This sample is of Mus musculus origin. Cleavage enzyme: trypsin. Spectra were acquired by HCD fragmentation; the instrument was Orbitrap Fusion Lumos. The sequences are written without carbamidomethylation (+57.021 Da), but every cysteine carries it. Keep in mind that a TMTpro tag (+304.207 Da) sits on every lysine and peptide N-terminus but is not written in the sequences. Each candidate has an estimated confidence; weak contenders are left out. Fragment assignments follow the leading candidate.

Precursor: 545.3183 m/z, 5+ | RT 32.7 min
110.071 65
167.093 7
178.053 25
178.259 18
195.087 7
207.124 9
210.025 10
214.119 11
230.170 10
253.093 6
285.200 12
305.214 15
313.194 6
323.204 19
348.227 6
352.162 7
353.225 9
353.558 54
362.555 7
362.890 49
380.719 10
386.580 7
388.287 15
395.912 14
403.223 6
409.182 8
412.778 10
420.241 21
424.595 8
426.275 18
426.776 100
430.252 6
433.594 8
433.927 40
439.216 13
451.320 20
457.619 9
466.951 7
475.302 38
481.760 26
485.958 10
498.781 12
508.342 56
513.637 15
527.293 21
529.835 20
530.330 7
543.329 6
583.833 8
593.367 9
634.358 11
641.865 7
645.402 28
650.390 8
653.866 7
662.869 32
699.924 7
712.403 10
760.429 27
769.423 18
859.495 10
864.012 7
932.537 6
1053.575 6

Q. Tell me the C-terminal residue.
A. That is lysine (K).

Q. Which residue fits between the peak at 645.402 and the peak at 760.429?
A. Delta = 115.027; match: aspartate (D) (residue mass 115.027).

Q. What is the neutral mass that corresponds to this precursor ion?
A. The expression (m/z − 1.00728) × 5 evaluates to 2721.555 Da.

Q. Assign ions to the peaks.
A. 451.320 y1+ +K, 508.342 y2+ +G, 645.402 y3+ +H, 323.204 y3++, 760.429 y4+ +D, 380.719 y4++, 859.495 y5+ +V, 430.252 y5++, 498.781 y6++ +H, 1053.575 y7+ +G, 527.293 y7++, 583.833 y8++ +I, 634.358 y9++ +T, 662.869 y10++ +G, 712.403 y11++ +V, 769.423 y12++ +N, 420.241 b1+ +D, 426.776 b2++ +K, 475.302 b3++ +P, 362.890 b4+++ +H, 593.367 b5++ +V, 395.912 b5+++, 650.390 b6++ +N, 433.927 b6+++, 699.924 b7++ +V, 466.951 b7+++, 485.958 b8+++ +G, 864.012 b11++ +TIG, 932.537 b12++ +H, 653.866 y10-H2O++, 167.093 int GH-CO, 195.087 int GH, 214.119 int VN, 253.093 int DH, 352.162 int HVD, 409.182 int GHVD, 110.071 H immonium, 305.214 cleaved tag

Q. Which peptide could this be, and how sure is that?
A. DKPHVNVGTIGHVDHGK (confidence 99%)

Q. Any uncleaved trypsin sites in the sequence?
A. It has none.